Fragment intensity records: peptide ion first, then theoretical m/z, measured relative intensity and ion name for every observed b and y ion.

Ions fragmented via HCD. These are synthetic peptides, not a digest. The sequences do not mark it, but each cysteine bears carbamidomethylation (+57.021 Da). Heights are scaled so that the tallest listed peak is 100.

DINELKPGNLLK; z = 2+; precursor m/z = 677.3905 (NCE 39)
147.113	100	y1
229.118	32	b2
260.197	41	y2
343.161	22	b3
472.204	30	b4
641.398	74	y6
769.493	15	y7
1125.663	7	y10

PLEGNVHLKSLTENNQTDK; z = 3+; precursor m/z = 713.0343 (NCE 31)
147.113	33	y1
211.144	51	b2
262.140	16	y2
340.187	23	b3
363.187	12	y3
374.193	13	b7^2
475.215	10	y8^2
494.782	17	b9^2
511.251	11	b5
605.289	11	y5
610.320	10	b6
639.320	20	y11^2
719.332	22	y6
747.378	14	b7
764.392	18	y13^2
848.374	24	y7
870.947	14	y15^2
899.458	47	y16^2
949.422	42	y8
963.979	100	y17^2
1020.521	95	y18^2
1062.506	18	y9
1149.538	52	y10
1277.633	36	y11
1390.717	11	y12

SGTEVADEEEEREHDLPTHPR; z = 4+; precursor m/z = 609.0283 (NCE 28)
145.061	10	b2
175.119	2	y1
205.119	1	y3^2
246.108	12	b3
255.643	1	y4^2
272.172	5	y2
304.169	24	y5^2
360.711	16	y6^2
375.151	10	b4
409.231	3	y3
418.225	1	y7^2
419.886	1	y10^3
462.901	1	y11^3
474.219	5	b5
486.754	2	y8^2
505.915	2	y12^3
510.278	4	y4
548.929	4	y13^3
591.943	10	y14^3
607.331	42	y5
629.326	3	y10^2
630.286	20	y15^3
653.965	100	y16^3
686.987	91	y17^3
693.847	3	y11^2
720.415	8	y6
730.002	44	y18^3
758.369	7	y12^2
763.684	21	y19^3
782.691	9	y20^3
822.890	4	y13^2
835.442	4	y7
857.345	3	b15^2
887.411	5	y14^2
913.887	1	b16^2
944.925	7	y15^2
980.443	11	y16^2
1029.977	2	y17^2

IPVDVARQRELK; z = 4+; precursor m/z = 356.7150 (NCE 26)
147.113	2	y1
211.144	1	b2
260.197	2	y2
333.873	3	y8^3
337.203	1	y5^2
372.216	4	y9^3
388.888	1	b10^3
405.239	10	y10^3
415.254	1	y6^2
425.239	1	b4
437.589	100	y11^3
450.772	2	y7^2
500.307	12	y8^2
557.820	62	y9^2
582.828	1	b10^2
607.354	51	y10^2
673.399	1	y5

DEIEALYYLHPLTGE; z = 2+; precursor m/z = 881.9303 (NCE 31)
148.060	7	y1
205.082	5	y2
245.077	100	b2
306.130	11	y3
358.161	37	b3
487.203	22	b4
516.266	55	y5
558.241	35	b5
653.325	28	y6
671.325	11	b6
766.409	13	y7
834.388	6	b7
929.473	32	y8
997.451	2	b8
1092.536	45	y9
1205.620	19	y10
1276.657	18	y11
1405.700	13	y12
1457.731	2	b12
1518.784	2	y13

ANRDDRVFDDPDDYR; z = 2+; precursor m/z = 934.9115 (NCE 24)
175.119	2	y1
338.182	57	y2
453.209	29	y3
457.215	26	b4
572.242	11	b5
665.289	100	y5
780.316	50	y6
842.372	4	y13^2
1089.507	44	b9
1204.534	60	b10
1297.581	6	y10
1412.608	12	y11
1416.614	14	b12
1531.641	18	b13

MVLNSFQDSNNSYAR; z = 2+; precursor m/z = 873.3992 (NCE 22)
175.119	23	y1
231.116	72	b2
246.156	21	y2
344.200	28	b3
610.294	25	y5
701.803	26	y12^2
758.345	100	y13^2
811.369	29	y7
926.396	51	y8
1054.455	60	y9
1201.523	34	y10
1288.555	40	y11
1402.598	51	y12
1515.682	22	y13

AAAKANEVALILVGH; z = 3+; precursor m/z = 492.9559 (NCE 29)
143.081	11	b2
156.077	61	y1
213.098	86	y2
214.119	1	b3
264.150	1	b6^2
269.671	9	y5^2
312.167	62	y3
326.213	4	y6^2
328.672	19	b7^2
342.214	3	b4
361.732	1	y7^2
378.206	22	b8^2
413.251	6	b5
413.725	20	b9^2
425.251	90	y4
470.267	6	b10^2
526.809	1	b11^2
527.294	7	b6
538.335	64	y5
583.351	1	b12^2
632.375	1	y12^2
632.885	1	b13^2
651.419	31	y6
656.336	100	b7
667.893	4	y13^2
703.412	2	y14^2
722.456	36	y7
755.405	22	b8
821.524	1	y8
826.442	45	b9
939.526	19	b10
1052.610	2	b11
1064.610	1	y10
1135.647	1	y11

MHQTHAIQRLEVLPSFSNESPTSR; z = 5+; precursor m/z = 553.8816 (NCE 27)
175.119	3	y1
230.629	25	y4^2
262.151	3	y2
269.107	5	b2
274.145	4	y5^2
318.140	2	b5^2
353.658	1	b6^2
363.199	8	y3
395.688	2	y7^2
397.165	2	b3
406.217	1	b10^3
439.204	1	y8^2
460.251	100	y4
482.254	6	b12^3
498.213	1	b4
519.949	14	b13^3
547.283	59	y5
552.300	5	b14^3
581.310	10	b15^3
608.822	1	b10^2
630.333	2	b16^3
659.344	5	b17^3
673.343	9	b11^2
676.326	14	y6
722.878	32	b12^2
740.372	3	b19^3
779.420	66	b13^2
790.369	8	y7
827.946	2	b14^2
871.462	27	b15^2
877.401	4	y8
944.996	5	b16^2
988.512	3	b17^2
1045.534	2	b18^2

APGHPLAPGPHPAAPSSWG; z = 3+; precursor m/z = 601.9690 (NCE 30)
169.097	5	b2
226.119	2	b3
262.119	33	y2
322.679	1	b7^2
349.151	4	y3
363.178	51	b4
399.716	1	b9^2
460.230	2	b5
516.772	14	b11^2
533.235	3	y5
565.299	7	b12^2
573.314	6	b6
600.817	26	b13^2
636.336	100	b14^2
644.352	16	b7
684.862	4	b15^2
728.378	28	b16^2
741.404	1	b8
771.894	61	b17^2
798.426	1	b9
1032.537	14	b11
1200.627	1	b13
1271.664	2	b14

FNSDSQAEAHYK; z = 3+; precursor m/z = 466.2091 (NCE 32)
147.113	24	y1
224.121	3	y3^2
259.640	5	y4^2
262.119	46	b2
310.176	62	y2
324.161	2	y5^2
349.151	6	b3
359.680	8	y6^2
423.709	4	y7^2
447.235	45	y3
464.178	11	b4
467.225	19	y8^2
518.272	62	y4
524.738	9	y9^2
551.210	10	b5
568.254	23	y10^2
625.276	8	y11^2
647.315	57	y5
679.268	3	b6
718.352	100	y6
750.305	1	b7
846.410	11	y7
933.442	23	y8
1048.469	13	y9
1135.501	2	y10

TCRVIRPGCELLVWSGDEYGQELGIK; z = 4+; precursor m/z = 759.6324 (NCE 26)
147.113	24	y1
317.218	14	y3
344.205	7	y6^2
559.345	8	y5
671.840	12	b11^2
728.382	27	b12^2
741.349	22	y13^2
744.425	59	y7
777.916	100	b13^2
869.409	10	b22^3
870.955	48	b14^2
907.488	34	y8
914.471	16	b15^2
942.982	14	b16^2
1000.496	23	b17^2
1036.531	15	y9
1065.017	27	b18^2
1146.549	9	b19^2
1208.579	11	y11
1295.611	11	y12

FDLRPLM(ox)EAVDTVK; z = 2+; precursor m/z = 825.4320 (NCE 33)
147.113	48	y1
246.181	21	y2
263.103	6	b2
347.229	32	y3
376.187	1	b3
445.234	6	b7^2
462.256	15	y4
509.755	16	b8^2
532.288	17	b4
545.273	27	b9^2
559.792	3	y10^2
561.324	4	y5
594.808	7	b10^2
632.361	5	y6
637.842	1	y11^2
652.321	7	b11^2
694.384	100	y12^2
702.845	6	b12^2
742.425	5	b6
751.898	2	y13^2
752.379	3	b13^2
761.404	2	y7
889.460	4	b7
908.439	1	y8
1018.503	7	b8
1089.540	14	b9
1118.576	7	y10
1188.608	10	b10
1303.635	17	b11
1404.683	8	b12
1503.751	7	b13